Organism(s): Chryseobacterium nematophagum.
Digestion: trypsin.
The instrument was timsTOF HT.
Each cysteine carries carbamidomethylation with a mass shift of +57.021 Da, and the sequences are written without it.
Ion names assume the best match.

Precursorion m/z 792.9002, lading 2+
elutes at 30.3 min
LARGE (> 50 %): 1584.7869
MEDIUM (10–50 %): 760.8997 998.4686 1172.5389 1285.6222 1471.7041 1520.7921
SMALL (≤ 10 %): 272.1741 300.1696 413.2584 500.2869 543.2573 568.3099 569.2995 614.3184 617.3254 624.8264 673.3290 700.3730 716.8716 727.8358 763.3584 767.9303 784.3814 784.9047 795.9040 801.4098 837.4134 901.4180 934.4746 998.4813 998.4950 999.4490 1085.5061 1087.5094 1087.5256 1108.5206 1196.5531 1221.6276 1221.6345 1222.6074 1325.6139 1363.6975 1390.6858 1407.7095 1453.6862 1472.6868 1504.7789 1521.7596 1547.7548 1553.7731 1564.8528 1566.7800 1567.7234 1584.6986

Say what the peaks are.
m/z 617.3254: y6
m/z 901.4180: y8
m/z 998.4686: y9
m/z 1085.5061: y10
m/z 543.2573: y10 2+
m/z 1172.5389: y11
m/z 1285.6222: y12
m/z 1471.7041: y13
m/z 300.1696: b2
m/z 413.2584: b3
m/z 500.2869: b4
m/z 1196.5531: b11
m/z 934.4746: y9-CH4SO
m/z 1221.6276: y12-CH4SO
m/z 1407.7095: y13-CH4SO
m/z 1453.6862: y13-H2O
m/z 727.8358: y13-NH3 2+
m/z 272.1741: a2
m/z 760.8997: parent-CH4SO 2+
m/z 784.3814: parent-NH3 2+
m/z 1584.7869: parent

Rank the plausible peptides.
IWLSSPHM[+15.9949]GGNELK
Confidence: high, 99%